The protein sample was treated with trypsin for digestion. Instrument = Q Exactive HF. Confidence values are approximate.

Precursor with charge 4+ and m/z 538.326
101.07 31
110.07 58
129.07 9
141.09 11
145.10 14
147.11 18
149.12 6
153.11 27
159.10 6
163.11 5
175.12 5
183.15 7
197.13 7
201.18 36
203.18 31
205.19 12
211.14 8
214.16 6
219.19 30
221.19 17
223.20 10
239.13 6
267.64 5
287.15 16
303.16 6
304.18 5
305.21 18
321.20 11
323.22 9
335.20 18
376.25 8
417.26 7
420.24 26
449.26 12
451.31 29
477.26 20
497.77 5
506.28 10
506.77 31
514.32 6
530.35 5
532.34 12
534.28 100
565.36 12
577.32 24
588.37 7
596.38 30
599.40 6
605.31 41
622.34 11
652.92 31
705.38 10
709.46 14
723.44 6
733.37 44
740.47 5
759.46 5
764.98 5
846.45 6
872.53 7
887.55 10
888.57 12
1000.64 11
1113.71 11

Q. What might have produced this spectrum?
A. [iTRAQ8plex]-DGGAQLLFRPLLNK[iTRAQ8plex] [99%]

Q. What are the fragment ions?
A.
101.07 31 Q immonium
110.07 58 none
129.07 9 none
141.09 11 none
145.10 14 none
147.11 18 none
149.12 6 none
153.11 27 none
159.10 6 none
163.11 5 none
175.12 5 none
183.15 7 none
197.13 7 none
201.18 36 none
203.18 31 none
205.19 12 none
211.14 8 none
214.16 6 none
219.19 30 none
221.19 17 none
223.20 10 none
239.13 6 none
267.64 5 none
287.15 16 none
303.16 6 none
304.18 5 none
305.21 18 intact tag
321.20 11 none
323.22 9 none
335.20 18 none
376.25 8 none
417.26 7 none
420.24 26 b1
449.26 12 a2
451.31 29 y1
477.26 20 b2
497.77 5 none
506.28 10 a3
506.77 31 none
514.32 6 y6-NH3^2
530.35 5 none
532.34 12 none
534.28 100 b3
565.36 12 y2
577.32 24 a4
588.37 7 none
596.38 30 y7^2
599.40 6 none
605.31 41 b4
622.34 11 none
652.92 31 y8^2
705.38 10 a5
709.46 14 y9^2
723.44 6 none
733.37 44 b5
740.47 5 none
759.46 5 none
764.98 5 y10-NH3^2
846.45 6 b6
872.53 7 none
887.55 10 none
888.57 12 y5
1000.64 11 none
1113.71 11 none

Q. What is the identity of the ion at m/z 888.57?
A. The peak at m/z 888.57 is y5: the last 5 residues (PLLNK), charge 1+.

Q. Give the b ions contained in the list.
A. b1, b2, b3, b4, b5 and b6.

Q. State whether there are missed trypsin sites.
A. No.